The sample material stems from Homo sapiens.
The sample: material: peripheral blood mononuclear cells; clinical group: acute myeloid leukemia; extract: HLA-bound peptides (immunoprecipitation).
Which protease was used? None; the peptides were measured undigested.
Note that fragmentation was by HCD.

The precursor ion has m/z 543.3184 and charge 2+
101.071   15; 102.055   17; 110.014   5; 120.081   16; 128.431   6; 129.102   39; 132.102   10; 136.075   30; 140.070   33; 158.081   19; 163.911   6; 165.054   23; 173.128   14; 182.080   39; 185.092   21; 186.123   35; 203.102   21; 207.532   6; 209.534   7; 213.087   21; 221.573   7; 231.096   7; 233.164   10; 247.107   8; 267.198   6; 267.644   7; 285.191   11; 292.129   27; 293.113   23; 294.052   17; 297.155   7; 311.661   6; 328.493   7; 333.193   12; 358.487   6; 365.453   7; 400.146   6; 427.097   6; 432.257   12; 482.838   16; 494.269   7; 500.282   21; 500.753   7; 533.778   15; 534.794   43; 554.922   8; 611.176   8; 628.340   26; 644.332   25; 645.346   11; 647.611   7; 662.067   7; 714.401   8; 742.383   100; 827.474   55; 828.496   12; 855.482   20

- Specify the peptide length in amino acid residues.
  Peptide length = 9 residues.

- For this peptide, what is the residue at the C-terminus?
  Leucine or isoleucine (L/I).

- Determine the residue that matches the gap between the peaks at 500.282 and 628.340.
  The gap equals 128.058 and corresponds to glutamine (Q), which has a residue mass of 128.059.

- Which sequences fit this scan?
  1. TRIEQNLVL (prob. 99%)

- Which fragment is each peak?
  132.102 (y1), 500.282 (b4), 628.340 (b5), 742.383 (b6), 101.071 (imm. Q), 102.055 (imm. E)

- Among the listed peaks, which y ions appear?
  y1.

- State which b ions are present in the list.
  b4, b5 and b6.

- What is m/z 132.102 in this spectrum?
  Ion y1 is the peak at m/z 132.102: the last residue (L), charge 1+.

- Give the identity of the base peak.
  The peak at m/z 742.383 is the ion b6, which here means the first 6 residues (TRIEQN), charge 1+.